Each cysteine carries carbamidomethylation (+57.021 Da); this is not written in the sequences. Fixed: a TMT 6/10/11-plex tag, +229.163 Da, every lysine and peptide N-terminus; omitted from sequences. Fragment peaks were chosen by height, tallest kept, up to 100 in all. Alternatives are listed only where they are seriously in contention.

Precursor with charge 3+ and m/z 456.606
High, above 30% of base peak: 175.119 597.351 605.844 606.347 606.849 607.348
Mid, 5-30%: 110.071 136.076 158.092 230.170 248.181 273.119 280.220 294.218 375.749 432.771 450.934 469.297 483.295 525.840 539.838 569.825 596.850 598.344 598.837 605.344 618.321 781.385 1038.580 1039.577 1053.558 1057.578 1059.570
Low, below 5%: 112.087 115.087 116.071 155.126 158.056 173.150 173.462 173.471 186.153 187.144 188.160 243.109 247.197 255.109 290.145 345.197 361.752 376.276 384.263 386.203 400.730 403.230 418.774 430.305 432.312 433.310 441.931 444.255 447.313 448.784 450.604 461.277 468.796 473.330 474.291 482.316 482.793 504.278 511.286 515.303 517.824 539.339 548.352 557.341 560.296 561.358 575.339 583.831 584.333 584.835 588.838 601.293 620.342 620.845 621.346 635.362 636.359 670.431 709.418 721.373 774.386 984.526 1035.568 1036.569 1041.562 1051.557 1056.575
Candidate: KYNTLDR, probability 99%
Calculated mass: 1366.7974 Da; Bonds covered: 6 of 6; Protein: Proline dehydrogenase (CTHT_0074640, G0SI62); Stretches of unproven order: none
Labelled peaks: 112.09 immonium R-NH3 | 136.08 immonium Y | 158.09 y1-NH3 | 175.12 y1 | 230.17 tag ion | 273.12 y2-NH3 | 290.15 y2 | 294.22 b1++ | 375.75 b2++ | 386.20 y3-NH3 | 403.23 y3 | 432.77 b3++ | 450.60 p-H2O+++ | 450.93 p-NH3+++ | 474.29 b4-H2O++ | 483.30 b4++ | 504.28 y4 | 539.84 b5++ | 588.84 b6-NH3++ | 597.35 b6++ | 601.29 y5-NH3 | 618.32 y5 | 781.39 y6

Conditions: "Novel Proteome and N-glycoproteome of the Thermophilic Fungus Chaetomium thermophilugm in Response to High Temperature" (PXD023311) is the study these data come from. The sample under study is from Thermochaetoides thermophila. Recorded for this sample: strain: CGMCC 3.17990; material: mycelium; medium: CCM medium; time: 3 days growth; temperature: 30, 50 and 55 °C mixed in one TMT set; fraction: 15. Protein cleavage by trypsin. The instrument was Q Exactive Plus, and the fragmentation method was HCD.